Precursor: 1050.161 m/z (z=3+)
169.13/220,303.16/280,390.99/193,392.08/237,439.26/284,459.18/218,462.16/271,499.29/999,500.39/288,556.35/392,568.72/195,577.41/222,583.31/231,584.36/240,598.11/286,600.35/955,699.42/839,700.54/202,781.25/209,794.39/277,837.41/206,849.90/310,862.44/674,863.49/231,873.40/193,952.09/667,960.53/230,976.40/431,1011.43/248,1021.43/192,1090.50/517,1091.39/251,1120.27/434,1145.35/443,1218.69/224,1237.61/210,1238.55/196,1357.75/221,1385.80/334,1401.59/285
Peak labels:
303.16: y2+
459.18: b4+
499.29: y4+
500.39: y4+ 13C
568.72: b10++
583.31: y5-NH3+
600.35: y5+
699.42: y6+
700.54: y6+ 13C
794.39: b7+
862.44: y7+
863.49: y7+ 13C
976.40: y8+
1021.43: b19-NH3++ or b19-H2O++
1090.50: y9+
1091.39: y9+ 13C
1237.61: y10+
1238.55: y10+ 13C
Best candidate: TDKNYATNNNGPAVNSSYFNNYVTPVQR (0.90)
Modified residues: none | Theoretical neutral mass: 3147.4646 Da | Matched intensity: 53% | Bond coverage: 11 of 27 | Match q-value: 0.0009 | Source protein: Uncharacterized protein (Tery_4120, Q10X96) | Location: 1211-1238 | Organism: Trichodesmium erythraeum | Neutral mass: 3147.461 Da | Order not fixed by the main ion series: T1-N4, Y5-T7, G11-Y18, P25-V26, Q27-R28

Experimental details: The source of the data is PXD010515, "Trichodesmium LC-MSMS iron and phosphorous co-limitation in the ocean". Sample: Trichodesmium erythraeum IMS101. The sample: strain: IMS101. The proteins were cleaved with trypsin. The experiment used Orbitrap Fusion as its mass spectrometer. Fragment masses are of low resolution, good to about 0.5 m/z.